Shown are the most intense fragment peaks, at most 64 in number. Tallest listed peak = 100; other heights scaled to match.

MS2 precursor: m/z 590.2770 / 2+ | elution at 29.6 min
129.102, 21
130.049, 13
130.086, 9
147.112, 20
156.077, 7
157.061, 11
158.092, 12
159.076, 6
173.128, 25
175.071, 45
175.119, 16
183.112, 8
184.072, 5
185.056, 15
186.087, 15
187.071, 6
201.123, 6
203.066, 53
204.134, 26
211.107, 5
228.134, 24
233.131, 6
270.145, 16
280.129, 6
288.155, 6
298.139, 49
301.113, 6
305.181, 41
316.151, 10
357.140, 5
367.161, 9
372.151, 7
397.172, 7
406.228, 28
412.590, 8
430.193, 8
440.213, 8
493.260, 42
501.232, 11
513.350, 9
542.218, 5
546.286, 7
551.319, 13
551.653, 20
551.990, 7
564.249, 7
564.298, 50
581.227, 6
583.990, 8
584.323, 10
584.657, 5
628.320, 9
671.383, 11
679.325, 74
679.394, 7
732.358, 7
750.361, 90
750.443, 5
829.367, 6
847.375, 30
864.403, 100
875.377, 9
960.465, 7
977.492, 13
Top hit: DSLNADASTTGK
Match confidence: firm, 99%
Modifications: none; Mass error: -1.7 ppm; Explained intensity: 78%; Bonds covered: 10 of 11; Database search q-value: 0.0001; Measured neutral mass: 1178.539 Da
Identified fragments:
y1-H2O 129.10
y1-NH3 130.09
y1 147.11
internal NA-CO 158.09
internal AS 159.08
internal SL-CO 173.13
a2 175.07
internal SL-H2O 183.11
b2-H2O 185.06
internal NA 186.09
internal AD 187.07
internal SL 201.12
b2 203.07
y2 204.13
internal LN 228.13
a3 288.16
b3-H2O 298.14
internal NAD 301.11
y3 305.18
b3 316.15
internal NADA 372.15
y4 406.23
b4 430.19
y5 493.26
b5 501.23
y6-H2O 546.29
y6 564.30
y7 679.33
y8-H2O 732.36
y8 750.36
y9-NH3 847.38
y9 864.40
b9 875.38
y10-NH3 960.47
y10 977.49

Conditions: Sample origin: Marchantia polymorpha. Proteolytic enzyme: trypsin. Recorded with HCD fragmentation (instrument: Orbitrap Exploris 480).